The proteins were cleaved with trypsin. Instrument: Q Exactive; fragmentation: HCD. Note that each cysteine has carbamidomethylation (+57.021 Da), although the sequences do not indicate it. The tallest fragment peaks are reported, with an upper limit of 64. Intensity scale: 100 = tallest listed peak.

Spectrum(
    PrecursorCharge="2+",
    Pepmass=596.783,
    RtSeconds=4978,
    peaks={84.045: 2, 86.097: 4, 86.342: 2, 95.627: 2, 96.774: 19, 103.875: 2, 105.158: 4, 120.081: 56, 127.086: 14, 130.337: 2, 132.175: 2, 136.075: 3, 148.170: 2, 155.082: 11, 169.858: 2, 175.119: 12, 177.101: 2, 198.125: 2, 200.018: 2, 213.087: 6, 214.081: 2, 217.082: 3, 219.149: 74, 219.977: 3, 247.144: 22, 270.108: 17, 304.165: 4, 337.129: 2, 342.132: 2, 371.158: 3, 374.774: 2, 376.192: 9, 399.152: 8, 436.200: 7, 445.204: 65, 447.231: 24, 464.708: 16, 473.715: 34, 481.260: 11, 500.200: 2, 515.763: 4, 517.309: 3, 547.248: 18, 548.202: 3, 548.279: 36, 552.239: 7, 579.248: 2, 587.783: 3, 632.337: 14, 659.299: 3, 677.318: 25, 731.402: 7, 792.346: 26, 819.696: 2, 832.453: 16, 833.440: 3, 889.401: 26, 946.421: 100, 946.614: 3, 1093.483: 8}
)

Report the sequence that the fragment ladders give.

Since the precursor at m/z 596.783 has charge 2+, its neutral mass is 1191.551 Da.

y ions in order from the C-terminus, measured from water plus a proton (19.018):
y1 175.119: +156.101 = R
y3 376.192: +201.073 = a gap consistent with N + S
y4 447.231: +71.039 = A
y5 548.279: +101.048 = T
y6 677.318: +129.039 = E
y7 792.346: +115.028 = D
y8 889.401: +97.055 = P
y9 946.421: +57.020 = G
y10 1093.483: +147.062 = F
From: last y ion; to: whole peptide (MH+); difference: 99.08 = V

The b series goes from the N-terminus, and its starting value is a proton (1.007):
b2 247.144: +246.137 = a gap consistent with F + V
b3 304.165: +57.021 = G

Partial sequence: VFGPDETA[201.073]R.

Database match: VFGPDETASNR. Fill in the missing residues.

SN accounts for the 201.073 gap (calc. 201.075).
Total: 1191.552 Da calculated, 1191.551 Da from the precursor.

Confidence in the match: almost certain, 99%
Peak labels: y(1) = 175.119 | y(3) = 376.192 | y(4) = 447.231 | y(5) = 548.279 | y(6) = 677.318 | y(7) = 792.346 | y(8) = 889.401 | y(8)^2 = 445.204 | y(9) = 946.421 | y(9)^2 = 473.715 | y(10) = 1093.483 | y(10)^2 = 547.248 | b(2) = 247.144 | b(3) = 304.165 | y(8)-18^2 = 436.200 | y(9)-18^2 = 464.708 | a(2) = 219.149 | parent-18^2 = 587.783 | int GP-28 = 127.086 | int GP = 155.082 | int PD = 213.087 | int GPD = 270.108 | int PDE = 342.132 | int GPDE = 399.152 | Imm-E-18 = 84.045 | Imm-F = 120.081